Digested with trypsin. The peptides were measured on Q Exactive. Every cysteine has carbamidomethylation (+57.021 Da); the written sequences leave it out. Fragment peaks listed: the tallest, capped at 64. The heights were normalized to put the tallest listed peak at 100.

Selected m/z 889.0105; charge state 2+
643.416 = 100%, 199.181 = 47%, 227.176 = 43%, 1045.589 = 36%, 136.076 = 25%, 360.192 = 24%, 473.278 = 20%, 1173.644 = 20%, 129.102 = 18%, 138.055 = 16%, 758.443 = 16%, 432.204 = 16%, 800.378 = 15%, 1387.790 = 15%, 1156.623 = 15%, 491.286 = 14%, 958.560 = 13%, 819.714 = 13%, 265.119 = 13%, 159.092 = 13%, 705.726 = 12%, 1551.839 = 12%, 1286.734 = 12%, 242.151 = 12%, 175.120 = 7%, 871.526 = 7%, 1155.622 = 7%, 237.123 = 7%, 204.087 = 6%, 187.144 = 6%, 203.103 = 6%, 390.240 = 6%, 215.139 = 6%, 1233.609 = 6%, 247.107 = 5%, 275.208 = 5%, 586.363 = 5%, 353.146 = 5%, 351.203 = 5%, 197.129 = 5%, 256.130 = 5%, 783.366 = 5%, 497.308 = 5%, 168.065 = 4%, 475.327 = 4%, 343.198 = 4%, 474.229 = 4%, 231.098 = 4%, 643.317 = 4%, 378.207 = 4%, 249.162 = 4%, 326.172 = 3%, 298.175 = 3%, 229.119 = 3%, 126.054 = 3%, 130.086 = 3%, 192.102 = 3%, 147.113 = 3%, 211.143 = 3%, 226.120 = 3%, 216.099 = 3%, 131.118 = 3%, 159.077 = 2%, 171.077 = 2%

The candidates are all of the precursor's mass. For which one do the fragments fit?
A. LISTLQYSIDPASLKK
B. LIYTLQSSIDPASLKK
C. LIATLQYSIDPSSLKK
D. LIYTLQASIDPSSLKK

Option B: LIYTLQSSIDPASLKK. Totals of matched b and y ions: 8 for A, 14 for B, 4 for C and 10 for D.

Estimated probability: 99%
Identified fragments: [(129.102, "y(1)-H2O"), (130.086, "y(1)-NH3"), (136.076, "imm. Y"), (147.113, "y(1)"), (159.077, "int. AS"), (187.144, "int. TL-CO"), (197.129, "int. TL-H2O"), (199.181, "a(2)"), (215.139, "int. TL"), (216.099, "int. QS"), (227.176, "b(2)"), (229.119, "int. ID"), (237.123, "int. YT-CO"), (242.151, "int. LQ"), (247.107, "int. YT-H2O"), (256.130, "int. PAS"), (265.119, "int. YT"), (275.208, "y(2)"), (326.172, "int. IDP"), (343.198, "int. TLQ"), (390.240, "b(3)"), (473.278, "b(4)-H2O"), (475.327, "y(4)"), (491.286, "b(4)"), (497.308, "int. PASLK"), (586.363, "b(5)-H2O"), (643.416, "y(6)"), (758.443, "y(7)"), (871.526, "y(8)"), (958.560, "y(9)"), (1045.589, "y(10)"), (1156.623, "y(11)-NH3"), (1173.644, "y(11)"), (1286.734, "y(12)"), (1387.790, "y(13)")]